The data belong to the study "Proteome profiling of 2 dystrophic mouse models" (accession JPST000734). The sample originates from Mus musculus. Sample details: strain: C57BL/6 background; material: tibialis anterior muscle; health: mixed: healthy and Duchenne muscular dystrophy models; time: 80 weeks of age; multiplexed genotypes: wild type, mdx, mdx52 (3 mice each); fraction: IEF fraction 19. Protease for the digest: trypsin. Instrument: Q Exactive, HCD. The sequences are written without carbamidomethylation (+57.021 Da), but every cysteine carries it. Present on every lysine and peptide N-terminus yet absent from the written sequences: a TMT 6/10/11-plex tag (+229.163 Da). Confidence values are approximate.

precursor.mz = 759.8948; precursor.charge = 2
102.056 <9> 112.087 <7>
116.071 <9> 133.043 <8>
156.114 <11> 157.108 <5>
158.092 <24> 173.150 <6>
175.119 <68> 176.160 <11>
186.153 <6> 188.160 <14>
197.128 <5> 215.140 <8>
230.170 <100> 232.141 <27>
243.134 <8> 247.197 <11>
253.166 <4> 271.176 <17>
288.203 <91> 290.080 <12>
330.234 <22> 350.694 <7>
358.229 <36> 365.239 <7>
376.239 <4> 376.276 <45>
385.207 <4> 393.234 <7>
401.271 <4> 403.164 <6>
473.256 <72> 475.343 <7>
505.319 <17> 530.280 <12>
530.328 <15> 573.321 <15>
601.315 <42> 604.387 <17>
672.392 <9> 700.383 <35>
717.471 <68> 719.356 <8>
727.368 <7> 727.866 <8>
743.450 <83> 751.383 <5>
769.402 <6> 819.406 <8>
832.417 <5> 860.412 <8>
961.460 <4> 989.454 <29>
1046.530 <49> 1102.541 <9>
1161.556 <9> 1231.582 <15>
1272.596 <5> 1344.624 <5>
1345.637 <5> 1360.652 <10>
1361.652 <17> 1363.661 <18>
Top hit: QDGAVCELEIR [99%]
Molecular formula: C60[13C]4H108N17[15N]O22S
Calculated monoisotopic mass: 1517.7711 Da
Error: +2.6 ppm
Bond coverage: 10 of 10
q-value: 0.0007
Source protein: Obscurin (Obscn, A2AAJ9)
Protein positions: 4795-4805
Species: Mus musculus
Measured neutral mass: 1517.775 Da
Residues the ladder does not order: none
Interpreted peaks: 102.056 [imm(E)]; 112.087 [imm(R-NH3)]; 133.043 [imm(C(cam))]; 157.108 [y1-H2O]; 158.092 [y1-NH3]; 175.119 [y1]; 215.140 [internal-EL-CO]; 230.170 [tag ion]; 243.134 [internal-EL]; 271.176 [y2-NH3]; 288.203 [y2]; 290.080 [internal-CE]; 330.234 [a1]; 358.229 [b1]; 403.164 [internal-CEL]; 473.256 [b2]; 530.280 [b3]; 530.328 [y4]; 573.321 [a4]; 601.315 [b4]; 672.392 [a5]; 700.383 [b5]; 751.383 [parent-NH3^2]; 819.406 [y6]; 832.417 [a6]; 860.412 [b6]; 961.460 [a7]; 989.454 [b7]; 1046.530 [y9]; 1102.541 [b8]; 1161.556 [y10]; 1231.582 [b9]